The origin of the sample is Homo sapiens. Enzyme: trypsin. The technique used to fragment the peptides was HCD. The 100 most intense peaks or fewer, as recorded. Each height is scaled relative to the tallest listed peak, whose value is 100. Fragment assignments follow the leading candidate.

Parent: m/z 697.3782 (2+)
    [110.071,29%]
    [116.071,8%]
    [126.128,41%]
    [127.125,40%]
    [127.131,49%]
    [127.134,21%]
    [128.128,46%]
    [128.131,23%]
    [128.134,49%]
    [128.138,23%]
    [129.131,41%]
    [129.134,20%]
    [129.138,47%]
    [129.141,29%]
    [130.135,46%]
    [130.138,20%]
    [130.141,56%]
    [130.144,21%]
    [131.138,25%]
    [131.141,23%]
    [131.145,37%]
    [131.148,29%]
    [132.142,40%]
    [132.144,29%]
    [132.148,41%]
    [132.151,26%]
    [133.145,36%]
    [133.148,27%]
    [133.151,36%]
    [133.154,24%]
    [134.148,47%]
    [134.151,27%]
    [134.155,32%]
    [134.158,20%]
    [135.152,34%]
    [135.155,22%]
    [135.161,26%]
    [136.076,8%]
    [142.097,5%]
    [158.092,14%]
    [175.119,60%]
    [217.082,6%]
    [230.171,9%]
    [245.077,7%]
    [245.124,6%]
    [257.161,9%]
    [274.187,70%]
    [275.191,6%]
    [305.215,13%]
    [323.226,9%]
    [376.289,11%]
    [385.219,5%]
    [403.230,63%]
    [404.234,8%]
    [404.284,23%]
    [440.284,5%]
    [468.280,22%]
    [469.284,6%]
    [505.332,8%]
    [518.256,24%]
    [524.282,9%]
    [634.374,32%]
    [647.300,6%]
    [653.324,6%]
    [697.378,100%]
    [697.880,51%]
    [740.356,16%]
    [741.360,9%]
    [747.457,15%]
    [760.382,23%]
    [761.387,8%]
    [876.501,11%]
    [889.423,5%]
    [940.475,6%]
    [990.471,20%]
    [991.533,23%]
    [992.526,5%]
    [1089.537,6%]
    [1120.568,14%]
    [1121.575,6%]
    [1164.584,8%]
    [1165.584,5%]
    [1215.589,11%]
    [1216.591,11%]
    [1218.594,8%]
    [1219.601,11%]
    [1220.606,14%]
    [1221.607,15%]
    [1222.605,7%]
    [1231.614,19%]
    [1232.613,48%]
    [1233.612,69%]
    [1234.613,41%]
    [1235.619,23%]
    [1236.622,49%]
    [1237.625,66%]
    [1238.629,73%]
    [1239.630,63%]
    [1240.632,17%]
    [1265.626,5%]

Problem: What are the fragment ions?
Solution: y1 at 175.119, y2 at 274.187, y3 at 403.230, y4 at 518.256, y5 at 647.300, y6 at 760.382, y7 at 889.423, y8 at 990.471, b1 at 404.284, b2 at 505.332, b3 at 634.374, b4 at 747.457, b5 at 876.501, b6 at 991.533, b7 at 1120.568, y1-NH3 at 158.092, y2-NH3 at 257.161, y3-H2O at 385.219, a1 at 376.289, prec^2 at 697.378, whole tag at 305.215, tag reporter at 126.128, tag reporter at 127.125, tag reporter at 127.131, tag reporter at 127.134, tag reporter at 128.128, tag reporter at 128.131, tag reporter at 128.134, tag reporter at 128.138, tag reporter at 129.131, tag reporter at 129.134, tag reporter at 129.138, tag reporter at 129.141, tag reporter at 130.135, tag reporter at 130.138, tag reporter at 130.141, tag reporter at 130.144, tag reporter at 131.138, tag reporter at 131.141, tag reporter at 131.145, tag reporter at 131.148, tag reporter at 132.142, tag reporter at 132.144, tag reporter at 132.148, tag reporter at 132.151, tag reporter at 133.145, tag reporter at 133.148, tag reporter at 133.151, tag reporter at 133.154, tag reporter at 134.148, tag reporter at 134.151, tag reporter at 134.155, tag reporter at 134.158, tag reporter at 135.152, tag reporter at 135.155, tag reporter at 135.161, y2 M+1 at 275.191, y3 M+1 at 404.234, prec^2 M+1 at 697.880, y6 M+1 at 761.387, b7 M+1 at 1121.575

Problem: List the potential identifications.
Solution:
  [+304.2071]-VTELEDEVR (prob. 0.99)

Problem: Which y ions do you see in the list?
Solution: y1, y2, y3, y4, y5, y6, y7 and y8.

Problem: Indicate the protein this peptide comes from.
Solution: WD repeat-containing protein 18 (WDR18, Q9BV38), residues 402 to 410.

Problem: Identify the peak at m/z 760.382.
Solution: Ion y6 is the peak at m/z 760.382: the last 6 residues (LEDEVR), charge 1+.

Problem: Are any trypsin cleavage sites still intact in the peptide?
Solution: Zero.